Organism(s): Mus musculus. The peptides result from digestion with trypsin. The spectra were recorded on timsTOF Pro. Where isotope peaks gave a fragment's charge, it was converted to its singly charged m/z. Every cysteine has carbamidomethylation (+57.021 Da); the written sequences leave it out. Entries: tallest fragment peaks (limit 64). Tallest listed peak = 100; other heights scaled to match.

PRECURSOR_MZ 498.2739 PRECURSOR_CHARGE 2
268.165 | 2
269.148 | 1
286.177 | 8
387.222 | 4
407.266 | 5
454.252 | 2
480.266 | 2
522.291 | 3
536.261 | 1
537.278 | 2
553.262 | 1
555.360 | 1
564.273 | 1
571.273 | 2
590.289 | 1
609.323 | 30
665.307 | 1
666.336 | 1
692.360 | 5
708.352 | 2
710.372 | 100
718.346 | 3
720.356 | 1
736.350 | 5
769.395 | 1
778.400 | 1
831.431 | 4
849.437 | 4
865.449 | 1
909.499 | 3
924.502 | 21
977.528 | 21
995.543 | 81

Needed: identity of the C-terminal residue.
The residue is lysine (K).

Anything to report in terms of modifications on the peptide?
Yes. Modification list: hydroxyisobutyrylation on K2.

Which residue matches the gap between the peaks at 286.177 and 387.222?
The separation is 101.045, consistent with threonine (T) at residue mass 101.048.

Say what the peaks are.
- 268.165: b2-H2O
- 269.148: b2-NH3
- 286.177: b2
- 387.222: b3
- 407.266: y3
- 522.291: y4
- 571.273: b5-H2O
- 609.323: y5
- 692.360: y6-H2O
- 708.352: a6
- 710.372: y6
- 718.346: b6-H2O
- 736.350: b6
- 831.431: b7-H2O
- 849.437: b7
- 924.502: y7
- 995.543: p

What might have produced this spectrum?
AK[hydroxyisobutyryl]TSDFLK - highly likely

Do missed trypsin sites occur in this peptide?
No missed sites.